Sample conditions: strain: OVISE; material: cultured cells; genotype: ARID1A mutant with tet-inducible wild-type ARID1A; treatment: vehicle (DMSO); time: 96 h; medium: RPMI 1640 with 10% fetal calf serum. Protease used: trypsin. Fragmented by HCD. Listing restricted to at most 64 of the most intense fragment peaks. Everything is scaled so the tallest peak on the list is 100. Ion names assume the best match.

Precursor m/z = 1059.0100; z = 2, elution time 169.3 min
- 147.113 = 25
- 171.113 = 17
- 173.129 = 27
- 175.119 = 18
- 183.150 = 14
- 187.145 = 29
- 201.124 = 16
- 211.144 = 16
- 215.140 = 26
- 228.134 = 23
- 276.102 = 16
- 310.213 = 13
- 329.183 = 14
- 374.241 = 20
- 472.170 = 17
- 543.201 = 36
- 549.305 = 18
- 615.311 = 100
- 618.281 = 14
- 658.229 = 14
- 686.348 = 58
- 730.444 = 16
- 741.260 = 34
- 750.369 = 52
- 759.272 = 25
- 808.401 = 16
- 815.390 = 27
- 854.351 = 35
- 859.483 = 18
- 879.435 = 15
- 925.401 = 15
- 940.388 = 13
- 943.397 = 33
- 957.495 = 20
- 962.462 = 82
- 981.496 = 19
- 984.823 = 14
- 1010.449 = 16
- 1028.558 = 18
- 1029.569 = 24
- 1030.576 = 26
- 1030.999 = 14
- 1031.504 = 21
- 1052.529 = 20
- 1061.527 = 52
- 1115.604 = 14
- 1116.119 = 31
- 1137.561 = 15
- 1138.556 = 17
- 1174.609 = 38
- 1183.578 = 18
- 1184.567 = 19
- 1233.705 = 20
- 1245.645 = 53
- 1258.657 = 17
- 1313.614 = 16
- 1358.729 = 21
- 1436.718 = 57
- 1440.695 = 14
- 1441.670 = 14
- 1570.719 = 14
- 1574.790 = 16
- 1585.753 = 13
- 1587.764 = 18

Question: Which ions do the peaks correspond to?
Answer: {"147.113": "y1", "187.145": "internal TL-28", "215.140": "internal TL", "472.170": "b4", "543.201": "b5", "615.311": "y5", "658.229": "b6", "686.348": "y6", "741.260": "b7-18", "759.272": "b7", "815.390": "y7", "854.351": "b8-18", "925.401": "b9-18", "943.397": "b9", "962.462": "y8", "1061.527": "y9", "1174.609": "y10", "1245.645": "y11", "1358.729": "y12", "1574.790": "y14"}

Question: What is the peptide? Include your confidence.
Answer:
#1 [Acetyl]-AEDNADTLALVFEAPNQEK, probability 99%

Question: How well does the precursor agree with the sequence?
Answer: +4.4 ppm, based on a calculated m/z of 1059.0053.